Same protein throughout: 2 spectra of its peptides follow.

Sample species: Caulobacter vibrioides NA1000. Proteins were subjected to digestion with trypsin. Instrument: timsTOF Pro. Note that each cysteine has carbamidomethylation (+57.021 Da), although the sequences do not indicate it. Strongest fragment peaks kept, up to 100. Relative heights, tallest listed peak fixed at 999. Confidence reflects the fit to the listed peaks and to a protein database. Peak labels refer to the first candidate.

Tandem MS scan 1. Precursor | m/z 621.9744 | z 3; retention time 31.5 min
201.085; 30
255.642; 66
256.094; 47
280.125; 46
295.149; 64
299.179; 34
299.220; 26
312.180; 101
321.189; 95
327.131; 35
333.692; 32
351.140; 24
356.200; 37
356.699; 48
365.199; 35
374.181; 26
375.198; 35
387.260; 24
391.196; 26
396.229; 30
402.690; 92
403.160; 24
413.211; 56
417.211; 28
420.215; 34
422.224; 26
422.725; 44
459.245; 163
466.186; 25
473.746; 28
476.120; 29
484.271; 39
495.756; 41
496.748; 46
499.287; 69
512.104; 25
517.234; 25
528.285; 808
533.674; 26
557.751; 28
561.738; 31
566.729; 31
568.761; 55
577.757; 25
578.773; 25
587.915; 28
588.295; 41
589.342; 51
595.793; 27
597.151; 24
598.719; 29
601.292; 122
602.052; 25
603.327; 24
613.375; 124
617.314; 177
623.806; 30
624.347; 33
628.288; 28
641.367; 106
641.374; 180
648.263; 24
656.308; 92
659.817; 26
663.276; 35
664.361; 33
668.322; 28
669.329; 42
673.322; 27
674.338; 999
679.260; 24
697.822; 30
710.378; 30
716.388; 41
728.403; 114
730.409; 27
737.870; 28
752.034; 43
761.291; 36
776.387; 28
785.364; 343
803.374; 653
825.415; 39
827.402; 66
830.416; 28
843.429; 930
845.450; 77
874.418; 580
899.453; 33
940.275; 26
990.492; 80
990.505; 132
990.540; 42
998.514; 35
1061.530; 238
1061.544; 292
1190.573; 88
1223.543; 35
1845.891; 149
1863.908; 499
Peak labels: 312.180 (y2 +HR) | 459.245 (y3 +F) | 617.314 (y5 +SA) | 674.338 (y6 +G) | 803.374 (y7 +E) | 874.418 (y8 +A) | 568.761 (y10++ +DF) | 1223.543 (y11 +S) | 528.285 (b5) | 641.374 (b6 +L) | 321.189 (b6++) | 728.403 (b7 +S) | 843.429 (b8 +D) | 422.224 (b8++) | 990.505 (b9 +F) | 495.756 (b9++) | 1061.544 (b10 +A) | 1190.573 (b11 +E) | 595.793 (b11++) | 295.149 (y2-NH3) | 785.364 (y7-H2O) | 659.817 (y12-H2O++) | 396.229 (b4-H2O) | 255.642 (b5-H2O++) | 624.347 (b6-NH3) | 825.415 (b8-H2O) | 413.211 (b8-H2O++) | 299.220 (a3) | 613.375 (a6) | 1863.908 (parent) | 201.085 (int(AE))
Best match: RAVSNLSDFAEGSAFHR
Confidence: confident, 99%

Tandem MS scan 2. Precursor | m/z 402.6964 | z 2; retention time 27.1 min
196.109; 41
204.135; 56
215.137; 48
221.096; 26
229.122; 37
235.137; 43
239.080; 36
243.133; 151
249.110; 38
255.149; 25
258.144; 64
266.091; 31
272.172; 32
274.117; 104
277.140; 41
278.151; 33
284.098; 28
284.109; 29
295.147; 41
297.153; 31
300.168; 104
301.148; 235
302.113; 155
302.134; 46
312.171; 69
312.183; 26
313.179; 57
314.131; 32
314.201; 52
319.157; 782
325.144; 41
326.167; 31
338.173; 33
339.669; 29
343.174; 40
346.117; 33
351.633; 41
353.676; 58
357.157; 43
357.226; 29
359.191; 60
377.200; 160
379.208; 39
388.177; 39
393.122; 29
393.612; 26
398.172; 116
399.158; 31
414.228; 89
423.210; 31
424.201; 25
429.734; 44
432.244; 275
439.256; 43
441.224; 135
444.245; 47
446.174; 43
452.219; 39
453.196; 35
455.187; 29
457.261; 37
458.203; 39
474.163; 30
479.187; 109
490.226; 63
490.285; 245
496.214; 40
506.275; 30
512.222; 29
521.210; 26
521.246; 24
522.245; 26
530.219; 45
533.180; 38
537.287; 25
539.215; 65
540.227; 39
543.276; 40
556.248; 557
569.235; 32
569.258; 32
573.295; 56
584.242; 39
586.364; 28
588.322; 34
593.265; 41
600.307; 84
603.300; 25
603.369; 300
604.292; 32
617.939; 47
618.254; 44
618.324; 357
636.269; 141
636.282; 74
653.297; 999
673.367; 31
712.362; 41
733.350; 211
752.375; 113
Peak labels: 204.135 (y2 +GK) | 319.157 (y3 +D) | 432.244 (y4 +L) | 618.324 (y5 +W) | 733.350 (y6 +D) | 301.148 (y3-H2O) | 302.134 (y3-NH3)
Best match: ADWLDGK
Confidence: confident, 99%

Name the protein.
2-oxoglutarate dehydrogenase E1 component (sucA, A0A0H3C4B5).

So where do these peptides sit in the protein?
ADWLDGK (567-573), RAVSNLSDFAEGSAFHR (828-844).

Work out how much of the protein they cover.
24 of 987 amino acid residues (2%).